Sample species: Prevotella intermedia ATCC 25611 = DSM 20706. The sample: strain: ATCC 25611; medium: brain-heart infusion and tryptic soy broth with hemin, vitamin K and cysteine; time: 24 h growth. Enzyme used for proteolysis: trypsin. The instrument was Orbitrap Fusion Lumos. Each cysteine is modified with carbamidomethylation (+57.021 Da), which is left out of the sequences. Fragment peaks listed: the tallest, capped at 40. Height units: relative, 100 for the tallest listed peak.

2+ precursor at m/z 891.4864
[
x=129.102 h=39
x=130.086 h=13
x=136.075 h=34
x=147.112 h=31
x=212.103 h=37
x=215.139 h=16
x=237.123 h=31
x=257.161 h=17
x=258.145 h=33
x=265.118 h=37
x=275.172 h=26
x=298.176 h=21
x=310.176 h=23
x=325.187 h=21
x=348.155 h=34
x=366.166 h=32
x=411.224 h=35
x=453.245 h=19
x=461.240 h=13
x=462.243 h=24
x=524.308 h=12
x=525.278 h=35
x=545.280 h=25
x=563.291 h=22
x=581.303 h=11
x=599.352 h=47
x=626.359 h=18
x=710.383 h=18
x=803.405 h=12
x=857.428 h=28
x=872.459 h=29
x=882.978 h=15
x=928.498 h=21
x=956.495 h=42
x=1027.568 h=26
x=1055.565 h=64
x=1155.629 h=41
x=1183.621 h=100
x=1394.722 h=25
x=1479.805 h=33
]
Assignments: {"y1-H2O": 129.102, "y1-NH3": 130.086, "y1": 147.112, "internal-PN": 212.103, "y2-H2O": 257.161, "y2-NH3": 258.145, "y2": 275.172, "internal-VQP": 325.187, "internal-QPNI": 453.245, "b4": 525.278, "y5": 599.352, "y6-NH3": 710.383, "b7": 857.428, "p-NH3^2+": 882.978, "a8": 928.498, "b8": 956.495, "a9": 1027.568, "b9": 1055.565, "a10": 1155.629, "b10": 1183.621, "b12": 1394.722}
Sequence: (+26)-NRIDQFGVVQPNIQK 0.80
Observed mass: 1780.958 Da